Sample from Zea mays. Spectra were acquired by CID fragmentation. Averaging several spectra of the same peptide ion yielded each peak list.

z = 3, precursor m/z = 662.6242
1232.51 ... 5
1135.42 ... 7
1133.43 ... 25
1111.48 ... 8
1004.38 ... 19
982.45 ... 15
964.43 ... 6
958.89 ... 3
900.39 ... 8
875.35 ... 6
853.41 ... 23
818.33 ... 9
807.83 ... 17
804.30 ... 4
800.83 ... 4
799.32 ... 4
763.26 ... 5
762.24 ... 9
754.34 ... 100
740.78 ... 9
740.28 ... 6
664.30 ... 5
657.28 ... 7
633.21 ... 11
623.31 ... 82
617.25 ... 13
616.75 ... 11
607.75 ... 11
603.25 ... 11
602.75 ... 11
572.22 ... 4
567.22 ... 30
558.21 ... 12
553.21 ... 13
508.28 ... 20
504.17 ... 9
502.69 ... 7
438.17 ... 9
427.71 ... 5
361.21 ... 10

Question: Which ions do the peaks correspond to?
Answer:
y(3) 361.21
y(4) 508.28
y(5) 623.31
y(6) 754.34
y(7) 853.41
y(8) 982.45
y(9) 1111.48
y(11)²⁺ 657.28
y(14)²⁺ 807.83
y(16)²⁺ 900.39
b(9) 875.35
b(9)²⁺ 438.17
b(10) 1004.38
b(10)²⁺ 502.69
b(11) 1133.43
b(11)²⁺ 567.22
b(12) 1232.51
b(12)²⁺ 616.75
y(8)-H2O 964.43
y(14)-NH3²⁺ 799.32
b(11)-H2O²⁺ 558.21
b(12)-H2O²⁺ 607.75
b(15)-H2O²⁺ 804.30
internal PGM[Oxidation]SD 504.17
internal PGM[Oxidation]SDE 633.21
b(12)²⁺ iso1 617.25

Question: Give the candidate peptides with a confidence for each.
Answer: {"ADGKPGM[Oxidation]SDEEVMDFVSR": "99%"}

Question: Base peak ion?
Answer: At m/z 754.34: y(6), corresponding to the last 6 residues (MDFVSR), charge 1+.

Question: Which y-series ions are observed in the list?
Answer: y3, y4, y5, y6, y7, y8, y9, y11, y14 and y16.